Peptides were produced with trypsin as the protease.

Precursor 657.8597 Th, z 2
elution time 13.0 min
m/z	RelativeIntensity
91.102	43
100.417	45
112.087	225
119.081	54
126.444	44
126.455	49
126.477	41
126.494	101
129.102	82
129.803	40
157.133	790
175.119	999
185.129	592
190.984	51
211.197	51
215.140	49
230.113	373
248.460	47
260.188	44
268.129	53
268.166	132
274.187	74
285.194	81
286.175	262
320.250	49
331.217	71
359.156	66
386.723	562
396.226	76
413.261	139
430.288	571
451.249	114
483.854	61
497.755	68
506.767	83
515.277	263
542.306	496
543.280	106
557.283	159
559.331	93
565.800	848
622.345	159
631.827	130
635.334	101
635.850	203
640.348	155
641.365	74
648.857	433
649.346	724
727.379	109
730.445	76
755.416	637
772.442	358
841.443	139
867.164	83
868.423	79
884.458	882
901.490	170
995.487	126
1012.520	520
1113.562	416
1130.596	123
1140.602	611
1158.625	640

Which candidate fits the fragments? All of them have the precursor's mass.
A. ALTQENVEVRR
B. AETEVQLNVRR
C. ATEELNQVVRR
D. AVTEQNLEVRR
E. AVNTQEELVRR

It is A, ALTQENVEVRR.

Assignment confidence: very high, 99%
What each peak is: immonium R-NH3 = 112.087, a2 = 157.133, y1 = 175.119, b2 = 185.129, internal LT = 215.140, internal TQ = 230.113, b3-H2O = 268.166, b3 = 286.175, y2 = 331.217, internal TQE = 359.156, y6++ = 386.723, b4-H2O = 396.226, y3-NH3 = 413.261, y3 = 430.288, y7++ = 451.249, y8-NH3++ = 506.767, y8++ = 515.277, y4-NH3 = 542.306, b5 = 543.280, y9-NH3++ = 557.283, y4 = 559.331, y9++ = 565.800, y10++ = 622.345, y5-NH3 = 641.365, precursor-H2O++ = 648.857, precursor-NH3++ = 649.346, y6-NH3 = 755.416, y6 = 772.442, y7-NH3 = 884.458, y7 = 901.490, y8-NH3 = 1012.520, y9-NH3 = 1113.562, y9 = 1130.596, b10 = 1140.602